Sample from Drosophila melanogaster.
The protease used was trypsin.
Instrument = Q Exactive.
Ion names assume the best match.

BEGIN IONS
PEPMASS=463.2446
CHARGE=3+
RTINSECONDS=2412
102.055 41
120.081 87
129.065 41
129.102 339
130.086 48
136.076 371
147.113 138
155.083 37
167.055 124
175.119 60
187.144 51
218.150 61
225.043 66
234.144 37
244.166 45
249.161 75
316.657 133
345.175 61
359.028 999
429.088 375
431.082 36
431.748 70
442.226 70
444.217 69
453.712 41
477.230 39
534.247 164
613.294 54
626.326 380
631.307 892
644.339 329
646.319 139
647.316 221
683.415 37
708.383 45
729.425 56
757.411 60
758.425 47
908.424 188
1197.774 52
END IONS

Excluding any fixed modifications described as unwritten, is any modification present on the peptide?
No, nothing to report.

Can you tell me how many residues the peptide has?
13 amino acid residues.

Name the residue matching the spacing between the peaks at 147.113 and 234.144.
gap=87.031; residue=serine (S); residue mass=87.032

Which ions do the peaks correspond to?
y1 +K = 147.11, y2 +S = 234.14, y4 +DQ = 477.23, y5 +G = 534.25, y6 +P = 631.31, b4 = 444.22, b6 +VT = 644.34, b7 +L = 757.41, y1-H2O = 129.10, y1-NH3 = 130.09, y3-NH3 = 345.18, y6-H2O = 613.29, b6-H2O = 626.33, a7 = 729.43, immonium E = 102.06

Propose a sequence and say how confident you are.
SRAEVTLPGDQSK (prob. 0.99)

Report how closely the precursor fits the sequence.
Taking 463.2440 as the calculated m/z, the error equals +1.2 ppm.